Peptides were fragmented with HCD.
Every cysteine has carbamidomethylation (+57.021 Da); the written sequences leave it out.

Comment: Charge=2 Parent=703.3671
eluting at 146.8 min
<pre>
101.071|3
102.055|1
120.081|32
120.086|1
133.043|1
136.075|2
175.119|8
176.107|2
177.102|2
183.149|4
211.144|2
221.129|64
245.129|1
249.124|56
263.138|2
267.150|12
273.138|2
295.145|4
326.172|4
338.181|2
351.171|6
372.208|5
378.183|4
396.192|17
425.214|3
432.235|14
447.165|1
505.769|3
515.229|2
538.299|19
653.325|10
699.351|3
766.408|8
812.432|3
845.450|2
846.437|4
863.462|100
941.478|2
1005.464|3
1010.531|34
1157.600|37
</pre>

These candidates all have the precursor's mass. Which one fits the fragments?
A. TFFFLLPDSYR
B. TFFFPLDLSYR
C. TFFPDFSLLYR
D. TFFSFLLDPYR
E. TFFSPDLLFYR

TFFFPLDLSYR (B). b and y ions matched: 10 for A, 13 for B, 7 for C, 7 for D and 7 for E.

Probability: 0.90
Assigned peaks: immonium F 120.081, immonium Y 136.075, y1 175.119, int. PL-CO 183.149, int. PL 211.144, a2 221.129, int. FP 245.129, b2 249.124, int. FF-CO 267.150, int. FF 295.145, int. PLD 326.172, y2 338.181, b3-H2O 378.183, b3 396.192, y3 425.214, y7²⁺ 432.235, y8²⁺ 505.769, y4 538.299, y5 653.325, y6 766.408, y7-H2O 845.450, y7-NH3 846.437, y7 863.462, y8 1010.531, y9 1157.600